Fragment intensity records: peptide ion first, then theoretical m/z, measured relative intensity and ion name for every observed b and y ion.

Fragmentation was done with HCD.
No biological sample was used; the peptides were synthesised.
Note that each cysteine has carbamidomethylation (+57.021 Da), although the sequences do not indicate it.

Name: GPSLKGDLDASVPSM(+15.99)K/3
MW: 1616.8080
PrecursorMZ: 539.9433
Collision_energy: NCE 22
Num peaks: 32
147.113 1 y1+
155.081 2 b2+
239.620 8 y4++
242.114 1 b3+
289.154 4 y5++
294.148 1 y2+
332.670 2 y6++
355.198 1 b4+
368.189 3 y7++
381.180 2 y3+
384.716 1 b8++
425.702 1 y8++
442.230 9 b9++
477.748 12 b10++
478.233 100 y4+
483.293 2 b5+
521.264 14 b11++
570.798 5 b12++
577.301 11 y5+
632.316 1 y12++
655.341 1 b7+
664.333 18 y6+
688.858 1 y13++
732.374 6 y14++
735.371 5 y7+
736.359 2 b15++
768.425 4 b8+
850.398 2 y8+
883.452 9 b9+
954.489 6 b10+
1041.521 12 b11+
1140.589 2 b12+

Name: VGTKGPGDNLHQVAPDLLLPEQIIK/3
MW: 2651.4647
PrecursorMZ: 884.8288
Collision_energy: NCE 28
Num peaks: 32
147.113 9 y1+
157.097 7 b2+
258.145 7 b3+
260.197 11 y2+
386.240 11 b4+
443.261 18 b5+
501.340 9 y4+
538.778 26 b11++
602.807 67 b12++
639.887 10 y11++
652.341 56 b13++
687.860 76 b14++
727.435 96 y6+
736.386 9 b15++
793.900 16 b16++
840.519 26 y7+
850.442 22 b17++
906.984 26 b18++
939.489 14 b10+
953.603 11 y8+
963.526 21 b19++
1066.687 15 y9+
1076.548 19 b11+
1076.573 19 b21++
1105.613 14 y20++
1134.123 35 y21++
1204.607 12 b12+
1278.767 100 y11+
1303.675 9 b13+
1349.804 35 y12+
1374.712 12 b14+
1448.872 13 y13+

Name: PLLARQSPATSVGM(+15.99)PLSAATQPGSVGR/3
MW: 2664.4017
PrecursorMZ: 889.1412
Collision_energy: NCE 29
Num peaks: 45
175.119 3 y1+
211.144 20 b2+
232.140 10 y2+
286.661 2 y6++
324.228 4 b3+
331.209 4 y3+
395.265 3 b4+
418.241 3 y4+
432.259 2 b8++
467.777 9 b9++
475.262 4 y5+
515.767 1 y11++
518.301 10 b10++
551.366 5 b5+
561.817 21 b11++
572.309 100 y12++
572.315 100 y6+
611.351 5 b12++
620.836 33 y13++
639.862 50 b13++
679.425 5 b6+
694.354 6 y14++
700.374 18 y7+
713.380 36 b14++
761.906 4 b15++
766.457 23 b7+
801.421 39 y8+
818.448 8 b16++
861.964 4 b17++
872.458 46 y9+
897.483 3 b18++
933.001 4 b19++
934.547 14 b9+
943.496 44 y10+
950.483 3 y20++
1030.528 82 y11+
1035.595 12 b10+
1122.627 13 b11+
1143.612 11 y12+
1221.695 22 b12+
1240.664 96 y13+
1278.716 17 b13+
1387.700 4 y14+
1425.752 37 b14+
1444.721 9 y15+

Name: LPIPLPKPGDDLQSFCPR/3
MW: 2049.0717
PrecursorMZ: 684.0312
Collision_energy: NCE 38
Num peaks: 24
175.119 3 y1+
211.144 100 b2+
272.172 11 y2+
324.228 7 b3+
421.281 3 b4+
432.202 8 y3+
534.365 1 b5+
579.271 9 y4+
646.290 41 y11++
666.303 31 y5+
710.338 11 y12++
758.864 18 y13++
794.361 20 y6+
815.406 3 y14++
863.933 5 y15++
907.445 20 y7+
920.475 2 y16++
1022.472 15 y8+
1137.499 4 y9+
1194.521 9 y10+
1291.574 86 y11+
1419.669 2 y12+
1516.721 10 y13+
1629.805 1 y14+

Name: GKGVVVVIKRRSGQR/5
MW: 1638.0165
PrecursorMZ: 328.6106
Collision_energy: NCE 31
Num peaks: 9
175.119 67 y1+
186.124 10 b2+
334.209 11 y8+++
342.214 26 b4+
367.232 71 y9+++
400.255 100 y10+++
433.277 8 y11+++
441.282 11 b5+
447.231 8 y4+

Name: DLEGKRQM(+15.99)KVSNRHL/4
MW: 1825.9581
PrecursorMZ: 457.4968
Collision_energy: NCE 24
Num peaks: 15
132.102 3 y1+
229.118 10 b2+
269.161 1 y2+
358.161 1 b3+
363.206 1 y6++
401.217 1 b10+++
428.903 2 y10+++
471.602 1 y11+++
490.609 33 y12+++
533.623 100 y13+++
539.305 1 y4+
551.787 2 b9++
565.962 12 b14+++
571.318 4 y14+++
626.337 3 y5+

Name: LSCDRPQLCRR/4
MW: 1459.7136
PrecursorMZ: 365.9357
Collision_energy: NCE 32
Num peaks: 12
175.119 49 y1+
201.123 6 b2+
246.129 4 y3++
302.671 3 y4++
329.187 38 y7+++
366.700 6 y5++
415.227 31 y6++
420.873 21 y9+++
449.884 100 y10+++
491.251 4 y3+
493.277 14 y7++
550.791 4 y8++

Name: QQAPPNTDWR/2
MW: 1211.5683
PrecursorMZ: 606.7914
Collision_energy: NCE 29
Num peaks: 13
175.119 4 y1+
257.124 20 b2+
328.162 16 b3+
361.198 57 y2+
394.688 9 y6++
443.214 100 y7++
476.225 3 y3+
478.733 4 y8++
577.273 5 y4+
691.316 5 y5+
788.369 38 y6+
885.421 98 y7+
956.458 48 y8+

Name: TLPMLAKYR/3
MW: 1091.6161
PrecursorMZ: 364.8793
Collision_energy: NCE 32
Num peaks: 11
175.119 43 y1+
215.139 12 b2+
269.161 15 y4++
325.703 15 y5++
338.182 12 y2+
391.223 8 y6++
439.749 16 y7++
466.277 14 y3+
537.314 63 y4+
650.398 100 y5+
781.439 62 y6+

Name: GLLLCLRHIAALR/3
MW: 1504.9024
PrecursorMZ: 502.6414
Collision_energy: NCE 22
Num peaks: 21
171.113 14 b2+
272.184 1 y5++
284.197 21 b3+
340.714 2 y6++
359.240 1 y3+
397.281 3 b4+
413.752 2 b7++
418.764 5 y7++
430.277 21 y4+
475.306 6 y8++
482.281 14 b8++
538.823 15 b9++
543.361 7 y5+
555.322 49 y9++
557.312 1 b5+
574.342 1 b10++
611.864 95 y10++
668.406 100 y11++
680.420 6 y6+
826.497 1 b7+
963.556 2 b8+

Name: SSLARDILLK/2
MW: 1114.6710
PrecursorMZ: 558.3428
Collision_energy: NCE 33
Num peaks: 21
147.113 96 y1+
175.071 8 b2+
260.197 65 y2+
288.155 2 b3+
315.664 4 b6++
359.193 1 b4+
372.206 9 b7++
373.281 10 y3+
428.748 5 b8++
471.311 7 y8++
485.290 1 b9++
486.365 12 y4+
514.827 6 y9++
515.294 4 b5+
601.392 2 y5+
630.321 31 b6+
743.405 46 b7+
757.493 2 y6+
856.489 100 b8+
969.573 52 b9+
1028.646 1 y9+

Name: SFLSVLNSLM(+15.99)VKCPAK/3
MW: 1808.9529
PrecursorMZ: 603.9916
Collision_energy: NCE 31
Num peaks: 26
147.113 19 y1+
218.150 4 y2+
235.108 100 b2+
315.203 25 y3+
348.192 16 b3+
425.220 3 y7++
435.224 7 b4+
475.233 23 y4+
481.762 4 y8++
525.278 12 y9++
534.292 3 b5+
582.299 35 y10++
603.328 15 y5+
638.841 66 y11++
647.376 2 b6+
688.375 32 y12++
702.397 11 y6+
731.891 85 y13++
788.433 54 y14++
832.431 3 b15++
848.451 2 b8+
849.432 18 y7+
962.516 11 y8+
1049.548 12 y9+
1163.591 14 y10+
1276.675 6 y11+

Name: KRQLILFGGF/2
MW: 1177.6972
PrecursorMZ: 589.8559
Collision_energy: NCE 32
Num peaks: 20
166.086 94 y1+
223.108 68 y2+
280.129 37 y3+
285.203 6 b2+
320.219 14 b5++
376.761 12 b6++
413.262 4 b3+
427.198 32 y4+
450.295 15 b7++
478.806 9 b8++
507.316 11 b9++
526.346 22 b4+
540.282 12 y5+
639.430 81 b5+
653.366 1 y6+
752.514 100 b6+
899.583 50 b7+
956.604 30 b8+
1013.625 28 b9+
1050.609 4 y9+